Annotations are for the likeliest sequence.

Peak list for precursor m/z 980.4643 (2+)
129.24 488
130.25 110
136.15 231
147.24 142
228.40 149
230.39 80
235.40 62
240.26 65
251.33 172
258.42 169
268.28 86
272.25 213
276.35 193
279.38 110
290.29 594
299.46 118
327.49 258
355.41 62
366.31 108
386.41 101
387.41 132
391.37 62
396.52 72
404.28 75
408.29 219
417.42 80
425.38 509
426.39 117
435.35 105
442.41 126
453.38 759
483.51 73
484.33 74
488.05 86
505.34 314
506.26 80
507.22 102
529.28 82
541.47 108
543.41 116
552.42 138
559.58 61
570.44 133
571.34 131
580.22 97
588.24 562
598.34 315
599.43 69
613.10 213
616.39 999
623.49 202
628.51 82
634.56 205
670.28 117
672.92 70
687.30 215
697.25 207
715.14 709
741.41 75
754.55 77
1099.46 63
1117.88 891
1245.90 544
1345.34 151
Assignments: [(276.35, "y2"), (404.28, "y3"), (505.34, "y4"), (634.56, "y5"), (1117.88, "y10"), (559.58, "y10++"), (1245.90, "y11"), (623.49, "y11++"), (672.92, "y12++"), (754.55, "y13++"), (290.29, "b3"), (453.38, "b4"), (616.39, "b5"), (129.24, "y1-H2O"), (258.42, "y2-H2O"), (386.41, "y3-H2O"), (387.41, "y3-NH3"), (272.25, "b3-H2O"), (435.35, "b4-H2O"), (598.34, "b5-H2O"), (425.38, "a4"), (147.24, "y1 or a2"), (136.15, "imm(Y)"), (506.26, "y4 M+1"), (599.43, "b5-H2O M+1")]
Possible identities:
#1 SSDYYVKPVASEETQEK [0.99]
Formula: C85H130N20O33; Monoisotopic mass: 1958.9109 Da; Mass error: +1.6 ppm; Cleavages seen: 9 of 16; Measured neutral mass: 1958.914 Da; Cleavage: one end was not made by the enzyme; Order not shown by the fragments: S1-D3, P8-E12, E16-K17

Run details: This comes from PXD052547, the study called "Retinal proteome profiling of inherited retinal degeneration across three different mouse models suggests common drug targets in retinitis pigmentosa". organism=Mus musculus. Sample conditions: material: retina; genotype: RhoP23H/WT heterozygous; health: retinitis pigmentosa model (autosomal dominant). The proteins had been digested by trypsin. The spectra come from Orbitrap Fusion Lumos, and fragmentation was by HCD. Fragment masses are of low resolution, good to about 0.5 m/z.